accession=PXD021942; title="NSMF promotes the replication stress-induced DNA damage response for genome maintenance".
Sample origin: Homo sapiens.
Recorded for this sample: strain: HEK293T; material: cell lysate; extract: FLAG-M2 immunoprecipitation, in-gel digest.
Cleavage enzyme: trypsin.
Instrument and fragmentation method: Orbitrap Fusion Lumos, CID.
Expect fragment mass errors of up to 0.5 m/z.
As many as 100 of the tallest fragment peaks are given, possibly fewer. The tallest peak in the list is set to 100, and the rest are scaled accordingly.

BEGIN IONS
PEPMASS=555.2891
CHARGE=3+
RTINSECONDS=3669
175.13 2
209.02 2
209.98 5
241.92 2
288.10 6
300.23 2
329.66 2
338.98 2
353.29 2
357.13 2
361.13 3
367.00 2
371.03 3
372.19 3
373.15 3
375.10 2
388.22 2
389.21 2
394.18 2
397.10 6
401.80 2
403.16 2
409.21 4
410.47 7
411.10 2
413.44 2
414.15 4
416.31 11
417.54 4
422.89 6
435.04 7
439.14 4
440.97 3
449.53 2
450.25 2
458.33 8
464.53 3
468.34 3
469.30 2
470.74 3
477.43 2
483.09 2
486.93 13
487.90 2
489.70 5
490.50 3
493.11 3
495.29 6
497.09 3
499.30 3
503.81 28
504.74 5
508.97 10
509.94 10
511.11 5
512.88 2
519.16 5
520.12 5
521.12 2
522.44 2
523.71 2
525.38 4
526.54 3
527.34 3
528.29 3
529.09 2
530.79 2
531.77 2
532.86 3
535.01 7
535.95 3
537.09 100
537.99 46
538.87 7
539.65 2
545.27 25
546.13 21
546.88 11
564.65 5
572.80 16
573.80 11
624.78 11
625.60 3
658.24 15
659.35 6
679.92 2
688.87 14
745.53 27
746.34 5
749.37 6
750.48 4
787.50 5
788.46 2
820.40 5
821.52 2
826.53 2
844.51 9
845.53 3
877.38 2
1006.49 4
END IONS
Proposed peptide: SPM(+15.99)FIINRNTGEIR
Estimated probability: 35%
Other possibilities: something unlisted [65%]
Fragment matches:
ion	m/z
y(1)	175.13
y(9)++	537.09
b(9)++	545.27
b(11)++	624.78
y(11)-H2O++ or y(11)-NH3++	658.24
b(12)++	688.87
b(13)++	745.53